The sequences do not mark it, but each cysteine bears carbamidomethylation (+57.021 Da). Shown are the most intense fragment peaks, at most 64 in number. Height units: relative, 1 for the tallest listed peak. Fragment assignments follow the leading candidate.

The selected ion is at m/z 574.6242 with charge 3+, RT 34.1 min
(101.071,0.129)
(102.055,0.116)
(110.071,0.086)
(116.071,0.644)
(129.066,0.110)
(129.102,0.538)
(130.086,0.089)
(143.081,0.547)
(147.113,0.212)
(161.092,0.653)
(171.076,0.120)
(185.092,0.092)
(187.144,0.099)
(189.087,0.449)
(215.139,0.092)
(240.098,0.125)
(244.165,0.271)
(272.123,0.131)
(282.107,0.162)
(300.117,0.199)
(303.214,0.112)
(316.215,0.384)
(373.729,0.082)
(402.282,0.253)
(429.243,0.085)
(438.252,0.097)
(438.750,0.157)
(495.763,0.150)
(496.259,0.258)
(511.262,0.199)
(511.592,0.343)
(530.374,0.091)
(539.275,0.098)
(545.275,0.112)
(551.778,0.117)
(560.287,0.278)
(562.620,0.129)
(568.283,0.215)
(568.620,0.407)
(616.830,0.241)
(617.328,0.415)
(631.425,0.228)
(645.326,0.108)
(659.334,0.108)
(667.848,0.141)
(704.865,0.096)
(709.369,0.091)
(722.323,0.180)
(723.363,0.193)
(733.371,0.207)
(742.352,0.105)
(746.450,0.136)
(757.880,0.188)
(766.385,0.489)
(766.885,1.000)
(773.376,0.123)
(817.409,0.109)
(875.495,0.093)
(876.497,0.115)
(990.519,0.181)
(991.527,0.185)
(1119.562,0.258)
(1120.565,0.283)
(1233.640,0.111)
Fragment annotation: a1 at 101.071 | y1-18 at 129.102 | y1-17 at 130.086 | y1 at 147.113 | b2-17 at 240.098 | y2 at 244.165 | b10^2 at 539.275 | prec-18^3 at 568.620 | y6 at 645.326 | y13^2 at 704.865 | b7-17 at 722.323 | y14^2 at 733.371 | y7 at 773.376
Potential peptides:
1. QQGPGRDPLQQDGTPK (strong, 90%)
Modifications: none | Formula: C71H116N24O26 | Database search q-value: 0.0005 | From protein: Protein piccolo (PCLO, Q9Y6V0) | Location: 222-237 | Organism: Homo sapiens | Observed mass: 1720.851 Da | Order taken from the database: P4-L9, Q11-T14

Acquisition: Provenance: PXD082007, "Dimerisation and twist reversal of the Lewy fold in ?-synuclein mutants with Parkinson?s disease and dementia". Origin (species): Homo sapiens. Experimental condition: material: brain; extract: sarkosyl-insoluble fraction; clinical group: Parkinson's disease; method: label-free LC-MS/MS, Q Exactive Plus. Digestion protease: trypsin. Precursor fragmentation: HCD.